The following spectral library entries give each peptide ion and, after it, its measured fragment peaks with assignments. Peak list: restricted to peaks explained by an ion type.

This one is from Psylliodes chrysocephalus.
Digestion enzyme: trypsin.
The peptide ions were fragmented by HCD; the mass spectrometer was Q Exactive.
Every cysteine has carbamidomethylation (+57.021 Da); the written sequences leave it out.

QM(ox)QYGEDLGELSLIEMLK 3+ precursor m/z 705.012
147.113 356 y1
260.197 197 y2
356.219 343 internal LIE
387.132 265 b3-NH3
391.239 220 y3
520.284 337 y4
550.196 183 b4-NH3
633.365 470 y5
746.450 352 y6
833.481 999 y7
850.297 217 b7-H2O
868.313 645 b7
946.567 412 y8
1132.632 346 y10
1167.467 205 b10
Confidence in the match: very strong

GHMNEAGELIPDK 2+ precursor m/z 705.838
129.102 75 y1-H2O
147.113 183 y1
167.093 104 a2
195.088 529 b2
213.087 68 internal PD
215.139 234 internal EL-CO
243.134 264 internal EL
262.139 97 y2
326.128 145 b3
341.182 65 y3-H2O
359.192 999 y3
472.278 57 y4
569.211 71 b5
826.315 104 b8
939.399 216 b9
1052.481 193 b10
1085.548 72 y10
1216.589 117 y11
Confidence in the match: very strong

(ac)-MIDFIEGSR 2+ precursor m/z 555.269
86.097 418 imm. L/I
120.081 999 imm. F
146.063 31 a1
174.059 25 b1
201.124 44 internal ID-CO
229.118 56 internal ID
235.108 118 internal DF-CO
261.161 24 internal FI
263.103 35 internal DF
287.143 23 b2
319.172 39 y3
376.186 80 internal IDF
402.168 26 b3
447.223 33 internal FIEG
448.217 50 y4
561.299 56 y5
708.369 61 y6
823.393 80 y7
Confidence in the match: very strong

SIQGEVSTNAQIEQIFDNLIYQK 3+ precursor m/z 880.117
201.123 282 b2
228.135 115 internal NL
240.098 154 internal EQ-H2O
242.150 154 internal IQ
243.132 164 internal IE
258.110 113 internal EQ
258.145 176 y2-NH3
275.172 184 y2
292.130 175 internal YQ
315.129 160 internal QGE
329.182 266 b3
371.192 190 internal QIE
438.236 999 y3
497.233 166 b5-H2O
515.246 245 b5
551.322 307 y4
596.305 115 b6-H2O
614.316 264 b6
778.448 237 y6
893.476 336 y7
1040.542 965 y8
1115.535 188 b11
1153.626 351 y9
1264.654 108 y10-NH3
1281.691 183 y10
1410.720 235 y11
1523.801 121 y12
Confidence in the match: very strong

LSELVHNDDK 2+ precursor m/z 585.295
86.097 741 imm. L/I
102.055 125 imm. E
110.071 496 imm. H
129.102 346 y1-H2O
130.086 142 y1-NH3
147.113 376 y1
173.128 269 a2
183.113 142 b2-H2O
189.087 343 internal SE-CO
201.123 137 b2
217.082 999 internal SE
262.139 496 y2
312.155 371 b3-H2O
330.165 285 b3
476.724 117 y8-NH3(2+)
491.207 130 y4
528.753 550 y9(2+)
576.287 265 parent-H2O(2+)
628.268 561 y5
727.332 341 y6
840.415 125 y7
1056.493 250 y9
Confidence in the match: very strong